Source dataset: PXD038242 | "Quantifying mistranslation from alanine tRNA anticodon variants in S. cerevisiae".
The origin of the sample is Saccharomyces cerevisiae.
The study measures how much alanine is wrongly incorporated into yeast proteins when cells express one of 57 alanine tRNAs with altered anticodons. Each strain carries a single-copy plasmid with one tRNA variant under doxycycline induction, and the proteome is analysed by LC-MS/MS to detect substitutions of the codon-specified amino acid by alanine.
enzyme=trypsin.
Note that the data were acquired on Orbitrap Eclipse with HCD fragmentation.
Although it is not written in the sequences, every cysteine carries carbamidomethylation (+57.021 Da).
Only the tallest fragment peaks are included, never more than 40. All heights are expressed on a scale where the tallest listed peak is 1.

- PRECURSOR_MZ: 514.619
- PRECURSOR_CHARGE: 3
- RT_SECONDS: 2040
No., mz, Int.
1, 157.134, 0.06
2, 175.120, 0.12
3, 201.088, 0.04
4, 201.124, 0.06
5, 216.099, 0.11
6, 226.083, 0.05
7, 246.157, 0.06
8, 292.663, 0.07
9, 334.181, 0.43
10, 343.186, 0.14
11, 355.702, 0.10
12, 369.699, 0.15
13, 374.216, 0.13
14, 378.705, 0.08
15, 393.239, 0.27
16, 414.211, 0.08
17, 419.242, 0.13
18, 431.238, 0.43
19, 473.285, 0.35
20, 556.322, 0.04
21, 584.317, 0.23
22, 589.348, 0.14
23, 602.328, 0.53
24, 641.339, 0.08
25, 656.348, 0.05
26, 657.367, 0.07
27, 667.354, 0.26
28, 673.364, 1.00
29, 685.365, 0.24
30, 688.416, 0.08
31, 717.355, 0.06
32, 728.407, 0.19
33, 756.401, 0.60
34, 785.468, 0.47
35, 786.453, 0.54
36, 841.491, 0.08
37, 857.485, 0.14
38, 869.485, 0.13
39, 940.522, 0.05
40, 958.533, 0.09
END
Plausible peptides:
  RGEAK[Acetyl]TALAEVQAR	99%
Modifications: acetylation on K5
Elemental formula: C64H112N22O22
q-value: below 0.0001
Observed mass: 1540.835 Da
Order taken from the database: R1-A4
Annotated peaks: 673.364 y6, 756.401 b7, 786.453 y7, 602.328 y5, 334.181 b6-H2O 2+, 473.285 y4, 667.354 b6-H2O, 685.365 b6, 584.317 b5, 728.407 a7, 369.699 b7-H2O 2+, 857.485 y8, 343.186 b6 2+, 869.485 b8, 374.216 y3, 175.120 y1, 958.533 y9, 378.705 b7 2+, 414.211 b4, 841.491 a8, 292.663 b5 2+, 657.367 a6, 246.157 y2, 940.522 b9, 556.322 a5, 201.088 internal EA